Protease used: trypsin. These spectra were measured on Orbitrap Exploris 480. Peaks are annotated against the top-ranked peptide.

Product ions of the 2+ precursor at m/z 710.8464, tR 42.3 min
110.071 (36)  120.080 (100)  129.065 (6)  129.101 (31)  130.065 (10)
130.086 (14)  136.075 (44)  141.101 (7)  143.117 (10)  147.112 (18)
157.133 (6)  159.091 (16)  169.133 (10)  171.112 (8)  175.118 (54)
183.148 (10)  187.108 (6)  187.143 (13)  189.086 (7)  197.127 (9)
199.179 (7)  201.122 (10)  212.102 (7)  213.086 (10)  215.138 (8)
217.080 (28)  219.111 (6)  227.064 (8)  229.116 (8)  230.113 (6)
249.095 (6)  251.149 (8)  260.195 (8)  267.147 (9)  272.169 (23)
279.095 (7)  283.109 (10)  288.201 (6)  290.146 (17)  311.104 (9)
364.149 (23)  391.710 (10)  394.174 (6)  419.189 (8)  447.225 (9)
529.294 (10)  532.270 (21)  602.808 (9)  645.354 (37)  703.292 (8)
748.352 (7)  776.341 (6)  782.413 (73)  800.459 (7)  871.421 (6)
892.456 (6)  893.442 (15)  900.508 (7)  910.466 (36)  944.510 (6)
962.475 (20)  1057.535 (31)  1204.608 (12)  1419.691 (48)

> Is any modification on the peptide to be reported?
No modifications to list.

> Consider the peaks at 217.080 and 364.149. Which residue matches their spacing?
The separation is 147.069, consistent with phenylalanine (F) at residue mass 147.068.

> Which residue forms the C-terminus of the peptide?
Arginine, R.

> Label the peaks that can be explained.
175.118 is y1, 290.146 is y2, 419.189 is y3, 532.270 is y4, 645.354 is y5, 782.413 is y6, 391.710 is y6++, 910.466 is y7, 1057.535 is y8, 1204.608 is y9, 602.808 is y9++, 217.080 is b2, 364.149 is b3, 776.341 is b6, 892.456 is y7-H2O, 893.442 is y7-NH3, 447.225 is y7-NH3++, 189.086 is a2, 251.149 is internal-HL, 110.071 is imm H, 120.080 is imm F

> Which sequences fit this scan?
TDFFQHLLEDR [near certain]

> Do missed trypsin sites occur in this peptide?
No site was missed.

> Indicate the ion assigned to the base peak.
The peak at m/z 120.080 is the ion imm F, which here means the immonium ion of phenylalanine.

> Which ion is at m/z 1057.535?
For m/z 1057.535, the assignment is y8: the last 8 residues (FQHLLEDR), charge 1+.